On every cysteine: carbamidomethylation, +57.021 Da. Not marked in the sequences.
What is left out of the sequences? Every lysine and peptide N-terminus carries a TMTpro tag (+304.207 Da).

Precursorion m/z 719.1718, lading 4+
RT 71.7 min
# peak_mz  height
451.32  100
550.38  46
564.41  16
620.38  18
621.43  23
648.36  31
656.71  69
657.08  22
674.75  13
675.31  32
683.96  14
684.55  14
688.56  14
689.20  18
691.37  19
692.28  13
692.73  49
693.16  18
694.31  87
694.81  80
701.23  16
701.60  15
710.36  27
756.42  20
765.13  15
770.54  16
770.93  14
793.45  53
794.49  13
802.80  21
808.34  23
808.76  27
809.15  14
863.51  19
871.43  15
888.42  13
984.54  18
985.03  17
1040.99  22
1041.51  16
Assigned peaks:
451.32,y1
564.41,y2
621.43,y3
793.45,y5
675.31,b7 2+
756.42,b8 2+
863.51,b10 2+
984.54,b12 2+
794.49,y5 isotope
Likeliest peptide: KAGQQVQYTLNQLDGGLK (0.50); alternatively KAGQQVQYTLNQIDGGLK (0.50)
I/L variants: identical fragment masses.

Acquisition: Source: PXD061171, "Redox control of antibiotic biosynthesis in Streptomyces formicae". Sample origin: Streptomyces formicae. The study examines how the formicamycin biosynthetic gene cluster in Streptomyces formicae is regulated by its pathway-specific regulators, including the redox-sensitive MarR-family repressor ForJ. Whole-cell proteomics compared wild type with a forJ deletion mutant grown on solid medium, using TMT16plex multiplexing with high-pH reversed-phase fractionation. Experimental condition: material: whole-cell biomass; medium: SFM agar; time: 5 days growth. Digestion was done with trypsin. Instrument and fragmentation method: Orbitrap Eclipse, CID. The fragment scans are low resolution (about ±0.5 m/z).